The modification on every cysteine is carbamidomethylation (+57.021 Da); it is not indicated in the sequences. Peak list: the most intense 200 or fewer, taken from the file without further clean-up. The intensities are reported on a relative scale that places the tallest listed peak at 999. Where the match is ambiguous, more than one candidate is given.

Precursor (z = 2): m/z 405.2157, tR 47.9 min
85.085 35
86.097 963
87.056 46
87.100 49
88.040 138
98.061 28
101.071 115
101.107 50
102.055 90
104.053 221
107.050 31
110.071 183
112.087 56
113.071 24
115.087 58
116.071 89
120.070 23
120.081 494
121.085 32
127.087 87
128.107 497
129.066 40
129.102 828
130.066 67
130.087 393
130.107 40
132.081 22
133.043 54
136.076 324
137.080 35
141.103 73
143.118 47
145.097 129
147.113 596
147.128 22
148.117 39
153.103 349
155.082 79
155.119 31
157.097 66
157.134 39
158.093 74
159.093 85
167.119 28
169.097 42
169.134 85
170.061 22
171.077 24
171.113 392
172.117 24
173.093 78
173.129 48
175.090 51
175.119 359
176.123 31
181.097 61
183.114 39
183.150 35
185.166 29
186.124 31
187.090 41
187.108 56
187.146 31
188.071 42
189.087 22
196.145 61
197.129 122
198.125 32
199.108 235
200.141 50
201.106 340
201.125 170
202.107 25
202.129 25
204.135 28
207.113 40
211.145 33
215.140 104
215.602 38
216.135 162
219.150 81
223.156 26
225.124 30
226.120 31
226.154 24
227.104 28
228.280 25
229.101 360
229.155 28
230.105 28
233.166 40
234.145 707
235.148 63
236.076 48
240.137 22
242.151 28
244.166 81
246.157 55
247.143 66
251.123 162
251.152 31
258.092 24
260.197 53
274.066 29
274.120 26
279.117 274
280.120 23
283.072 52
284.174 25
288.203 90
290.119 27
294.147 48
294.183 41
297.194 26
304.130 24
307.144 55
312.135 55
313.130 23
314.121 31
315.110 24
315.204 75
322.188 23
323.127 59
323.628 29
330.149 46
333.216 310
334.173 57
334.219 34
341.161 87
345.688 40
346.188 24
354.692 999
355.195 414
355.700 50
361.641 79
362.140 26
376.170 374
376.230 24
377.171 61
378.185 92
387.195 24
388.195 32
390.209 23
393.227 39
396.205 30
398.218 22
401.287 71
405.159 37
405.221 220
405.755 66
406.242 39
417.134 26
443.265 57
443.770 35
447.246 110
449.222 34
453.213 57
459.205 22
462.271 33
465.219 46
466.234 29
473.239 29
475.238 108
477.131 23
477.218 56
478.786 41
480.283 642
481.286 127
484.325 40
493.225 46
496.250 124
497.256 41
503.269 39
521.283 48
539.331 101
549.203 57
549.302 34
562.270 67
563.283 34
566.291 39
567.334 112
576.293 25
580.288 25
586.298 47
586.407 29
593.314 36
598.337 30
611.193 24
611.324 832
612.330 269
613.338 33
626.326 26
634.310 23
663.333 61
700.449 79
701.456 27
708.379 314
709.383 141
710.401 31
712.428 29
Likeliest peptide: TPMFVSK - firm, 99%
Modifications: none | Elemental formula: C37H60N8O10S | Calculated monoisotopic mass: 808.4153 Da | Precursor mass error: +1.9 ppm | Explained intensity: 54% | Bonds covered: 6 of 6 | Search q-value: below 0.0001
Explained peaks:
y6^2+ 354.692
y5 611.324
y1-H2O 129.102
y2 234.145
y4 480.283
y1 147.113
F immonium 120.081
y6^2+ iso1 355.195
y1-NH3 130.087
a2 171.113
PMF internal 376.170
PM internal 229.101
PM-CO internal 201.106
y6 708.379
y3 333.216
MF internal 279.117
y5 iso1 612.330
b2 199.108
M immonium 104.053
MF-CO internal 251.123
y2-H2O 216.135
y6 iso1 709.383
y4 iso1 481.286
PMFV internal 475.238
MFV internal 378.185
FV-CO internal 219.150
y3-H2O 315.204
PMFVS internal 562.270
FV internal 247.143
y2 iso1 235.148
PMF internal iso1 377.171
b2-H2O 181.097
VS internal 187.108
b4 477.218
b3-H2O 312.135
y6^2+ iso2 355.700
K immonium 101.107
b3 330.149
MFVS internal 465.219
VS-H2O internal 169.097
y6-H2O^2+ 345.688
y1-H2O iso1 130.107
y1 iso1 148.117
y5-H2O 593.314
y3 iso1 334.219
a4 449.222
y4-H2O 462.271
y5 iso2 613.338
F immonium iso1 121.085
PM internal iso1 230.105
PM-CO internal iso1 202.107
y6-H2O^2+ iso1 346.188
a2 iso1 172.117
MF internal iso1 280.120
b4-H2O 459.205

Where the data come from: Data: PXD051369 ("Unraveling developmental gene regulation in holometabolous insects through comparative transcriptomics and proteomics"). Origin (species): Bombyx mori. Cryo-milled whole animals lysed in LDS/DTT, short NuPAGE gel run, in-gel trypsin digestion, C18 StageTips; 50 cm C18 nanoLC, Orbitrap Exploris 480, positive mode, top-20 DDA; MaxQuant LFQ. Sample details: material: whole animal; time: pupa, day 3 post-pupation; stage: pupa. Protease for the digest: trypsin. Measured on Orbitrap Exploris 480 (HCD).